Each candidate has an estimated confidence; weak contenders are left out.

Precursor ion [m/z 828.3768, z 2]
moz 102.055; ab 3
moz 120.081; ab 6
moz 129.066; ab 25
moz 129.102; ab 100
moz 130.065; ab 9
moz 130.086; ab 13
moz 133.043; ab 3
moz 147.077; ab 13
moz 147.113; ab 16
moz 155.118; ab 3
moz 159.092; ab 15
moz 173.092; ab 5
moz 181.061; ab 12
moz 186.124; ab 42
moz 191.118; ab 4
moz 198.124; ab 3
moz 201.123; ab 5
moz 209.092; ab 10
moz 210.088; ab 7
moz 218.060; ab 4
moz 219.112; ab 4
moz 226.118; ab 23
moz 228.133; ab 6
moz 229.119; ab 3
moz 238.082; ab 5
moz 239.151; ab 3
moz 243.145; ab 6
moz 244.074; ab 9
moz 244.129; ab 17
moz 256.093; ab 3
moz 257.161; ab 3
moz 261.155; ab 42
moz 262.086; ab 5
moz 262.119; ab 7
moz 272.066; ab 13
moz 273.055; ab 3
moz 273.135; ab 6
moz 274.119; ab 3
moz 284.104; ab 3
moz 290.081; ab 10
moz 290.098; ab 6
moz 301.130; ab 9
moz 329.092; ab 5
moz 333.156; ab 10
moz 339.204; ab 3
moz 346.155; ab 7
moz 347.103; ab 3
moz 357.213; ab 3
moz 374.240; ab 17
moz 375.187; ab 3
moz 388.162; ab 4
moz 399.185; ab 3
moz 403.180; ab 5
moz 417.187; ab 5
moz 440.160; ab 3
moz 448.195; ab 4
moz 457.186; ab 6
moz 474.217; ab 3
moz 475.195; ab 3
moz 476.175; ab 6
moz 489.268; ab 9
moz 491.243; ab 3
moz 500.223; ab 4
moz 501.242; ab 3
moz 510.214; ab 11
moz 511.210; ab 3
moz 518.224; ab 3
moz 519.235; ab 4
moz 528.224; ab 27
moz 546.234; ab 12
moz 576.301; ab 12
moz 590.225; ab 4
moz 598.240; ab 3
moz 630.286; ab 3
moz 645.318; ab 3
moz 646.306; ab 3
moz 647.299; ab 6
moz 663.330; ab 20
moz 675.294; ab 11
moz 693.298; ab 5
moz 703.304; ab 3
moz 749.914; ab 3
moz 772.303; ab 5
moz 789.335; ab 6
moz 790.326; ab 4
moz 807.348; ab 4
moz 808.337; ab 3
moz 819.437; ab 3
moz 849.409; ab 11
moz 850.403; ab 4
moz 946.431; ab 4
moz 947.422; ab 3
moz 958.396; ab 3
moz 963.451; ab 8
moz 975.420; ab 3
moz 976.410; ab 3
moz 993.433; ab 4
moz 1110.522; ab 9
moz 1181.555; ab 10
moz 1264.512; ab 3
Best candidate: EC(+57.02)GKAFNWSSDLNK, confident, 99%
Modified residues: carbamidomethylation on C2; Explained intensity: 72%; Bonds covered: 12 of 13; Measured neutral mass: 1654.739 Da; Residues whose order the peaks leave open: E1-C2
Annotation: 147.113 (y1), 261.155 (y2), 374.240 (y3), 489.268 (y4), 576.301 (y5), 663.330 (y6), 849.409 (y7), 963.451 (y8), 1110.522 (y9), 1181.555 (y10), 290.081 (b2), 347.103 (b3), 475.195 (b4), 546.234 (b5), 693.298 (b6), 807.348 (b7), 993.433 (b8), 129.102 (y1-18), 130.086 (y1-17), 243.145 (y2-18), 244.129 (y2-17), 357.213 (y3-17), 645.318 (y6-18), 646.306 (y6-17), 946.431 (y8-17), 272.066 (b2-18), 329.092 (b3-18), 457.186 (b4-18), 528.224 (b5-18), 675.294 (b6-18), 789.335 (b7-18), 790.326 (b7-17), 975.420 (b8-18), 1264.512 (b11-18), 102.055 (a1), 262.086 (a2), 186.124 (int GK), 191.118 (int AF-28), 201.123 (int DL-28), 218.060 (int C(+57.02)G), 219.112 (int AF), 228.133 (int LN), 229.119 (int DL), 257.161 (int GKA), 262.119 (int FN), 273.135 (int NW-28), 274.119 (int WS), 290.098 (int SSD), 301.130 (int NW), 333.156 (int AFN), 346.155 (int C(+57.02)GK), 388.162 (int NWS), 403.180 (int SSDL), 448.195 (int FNW), 476.175 (int WSSD), 519.235 (int AFNW), 120.081 (immonium F), 133.043 (immonium C(cam)), 159.092 (immonium W)

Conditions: Experimental condition: run type: standard. Peptide fragmentation: HCD. Origin: chemical peptide synthesis.